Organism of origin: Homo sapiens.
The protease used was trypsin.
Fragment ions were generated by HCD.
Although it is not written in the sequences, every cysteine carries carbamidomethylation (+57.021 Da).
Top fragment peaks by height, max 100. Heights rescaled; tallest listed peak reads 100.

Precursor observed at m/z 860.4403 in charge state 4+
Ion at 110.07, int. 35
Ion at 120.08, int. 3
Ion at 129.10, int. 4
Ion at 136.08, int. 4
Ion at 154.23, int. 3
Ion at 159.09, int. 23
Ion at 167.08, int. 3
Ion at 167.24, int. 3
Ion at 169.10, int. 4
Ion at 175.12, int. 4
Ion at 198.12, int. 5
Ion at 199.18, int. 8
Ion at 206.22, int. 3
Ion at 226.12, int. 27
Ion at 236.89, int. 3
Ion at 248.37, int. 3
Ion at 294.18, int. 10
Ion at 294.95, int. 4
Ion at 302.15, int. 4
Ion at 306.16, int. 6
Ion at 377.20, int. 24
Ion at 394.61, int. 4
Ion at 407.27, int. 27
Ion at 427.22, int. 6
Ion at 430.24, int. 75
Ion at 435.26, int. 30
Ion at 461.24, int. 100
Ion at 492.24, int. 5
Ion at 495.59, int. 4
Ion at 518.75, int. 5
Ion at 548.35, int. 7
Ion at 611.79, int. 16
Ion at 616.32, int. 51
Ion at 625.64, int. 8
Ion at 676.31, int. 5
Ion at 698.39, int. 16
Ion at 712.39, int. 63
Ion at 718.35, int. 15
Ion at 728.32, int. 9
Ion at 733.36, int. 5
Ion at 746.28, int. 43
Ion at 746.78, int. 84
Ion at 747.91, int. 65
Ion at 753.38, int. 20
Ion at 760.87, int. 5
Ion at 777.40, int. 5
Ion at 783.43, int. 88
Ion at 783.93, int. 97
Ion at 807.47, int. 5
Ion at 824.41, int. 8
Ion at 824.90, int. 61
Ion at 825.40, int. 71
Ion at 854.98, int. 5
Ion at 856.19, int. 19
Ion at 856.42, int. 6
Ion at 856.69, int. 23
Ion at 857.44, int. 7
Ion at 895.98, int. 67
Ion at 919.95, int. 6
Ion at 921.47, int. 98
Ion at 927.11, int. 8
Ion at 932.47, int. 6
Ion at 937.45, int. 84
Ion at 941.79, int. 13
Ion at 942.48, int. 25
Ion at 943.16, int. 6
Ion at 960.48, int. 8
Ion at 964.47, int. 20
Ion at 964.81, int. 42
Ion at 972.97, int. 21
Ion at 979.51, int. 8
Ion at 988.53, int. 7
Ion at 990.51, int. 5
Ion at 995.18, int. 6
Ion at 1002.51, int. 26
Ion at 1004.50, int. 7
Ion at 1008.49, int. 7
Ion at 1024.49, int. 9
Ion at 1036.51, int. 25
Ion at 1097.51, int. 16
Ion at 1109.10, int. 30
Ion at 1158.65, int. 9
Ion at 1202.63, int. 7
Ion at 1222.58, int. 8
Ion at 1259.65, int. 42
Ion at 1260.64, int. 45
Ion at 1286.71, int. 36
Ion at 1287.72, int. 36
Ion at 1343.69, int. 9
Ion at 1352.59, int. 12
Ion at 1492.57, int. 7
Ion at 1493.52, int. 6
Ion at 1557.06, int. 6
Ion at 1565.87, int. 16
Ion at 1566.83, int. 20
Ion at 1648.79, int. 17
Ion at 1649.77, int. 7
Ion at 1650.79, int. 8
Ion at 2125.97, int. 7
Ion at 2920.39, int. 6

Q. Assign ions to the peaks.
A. 175.12 y1 +R, 430.24 y4 +PTG, 616.32 y5 +W, 753.38 y6 +H, 377.20 y6(2+), 824.41 y7 +A, 921.47 y8 +P, 461.24 y8(2+), 1036.51 y9 +D, 518.75 y9(2+), 1222.58 y10 +W, 611.79 y10(2+), 676.31 y11(2+) +E, 1648.79 y14 +PSL, 824.90 y14(2+), 937.45 y16(2+) +PQ, 972.97 y17(2+) +A, 1008.49 y18(2+) +A, 718.35 y19(3+) +H, 964.47 y26(3+), 435.26 b4, 548.35 b5 +L, 1158.65 b10, 1286.71 b12 +GA, 712.39 b13(2+) +H, 747.91 b14(2+) +A, 1565.87 b15 +A, 783.43 b15(2+), 895.98 b17(2+) +PQ, 1109.10 b21(2+), 1259.65 b23(2+) +WD, 1343.69 b25(2+) +PA, 979.51 b19-17(2+), 294.18 a3, 407.27 a4, 856.19 p-17(4+), 169.10 AP internal, 198.12 PQ-28 internal, 226.12 PQ internal, 306.16 PAH internal, 427.22 PSLE internal, 728.32 PSLEWD internal, 110.07 imm(H), 159.09 imm(W), 783.93 b15(2+)+i, 825.40 y14(2+)+i, 964.81 y26(3+)+i, 1287.72 b12+i

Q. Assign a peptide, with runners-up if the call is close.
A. [-17.0265]-QPLLLLDRPEGAHAAPQPSLEWDPAHWPTGR - very high

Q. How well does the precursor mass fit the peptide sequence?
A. Theoretical m/z = 860.4390, thus error = +1.5 ppm.

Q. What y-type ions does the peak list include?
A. y1, y4, y5, y6, y7, y8, y9, y10, y11, y14, y16, y17, y18, y19 and y26.

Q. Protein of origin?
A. Dapper homolog 2 (DACT2, Q5SW24), residues 513 to 543.

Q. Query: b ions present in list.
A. b4, b5, b10, b12, b13, b14, b15, b17, b21, b23 and b25.